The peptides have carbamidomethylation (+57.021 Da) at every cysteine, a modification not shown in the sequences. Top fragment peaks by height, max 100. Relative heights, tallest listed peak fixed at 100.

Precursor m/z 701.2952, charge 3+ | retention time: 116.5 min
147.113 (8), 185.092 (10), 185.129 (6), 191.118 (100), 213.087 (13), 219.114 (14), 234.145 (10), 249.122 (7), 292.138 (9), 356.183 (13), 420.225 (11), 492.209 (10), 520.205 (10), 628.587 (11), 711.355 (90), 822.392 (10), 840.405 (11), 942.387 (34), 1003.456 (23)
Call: AFPDSGYCNSYEPGHWSK
Confidence in the match: 0.90
Mods: only the fixed ones
Precursor mass error: +0.1 ppm
Intensity explained: 92%
Bond coverage: 7 of 17
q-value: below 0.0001
Labelled peaks:
y1	147.113
internal PD-CO	185.092
a2	191.118
internal PD	213.087
b2	219.114
y2	234.145
internal PGH	292.138
y6++	356.183
y3	420.225
internal PDSGY	520.205
y6	711.355
y7-H2O	822.392
y7	840.405
y16++	942.387
y8	1003.456

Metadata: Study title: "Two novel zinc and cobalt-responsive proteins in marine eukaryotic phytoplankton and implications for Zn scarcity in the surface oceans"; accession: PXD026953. Sample details: organism: Thalassiosira pseudonana; strain: CCMP1335; material: whole cells; treatment: zinc added (no cobalt); time: log phase; medium: EDTA-buffered trace metal seawater medium. Peptides were produced with trypsin as the protease. These spectra were measured on Q Exactive.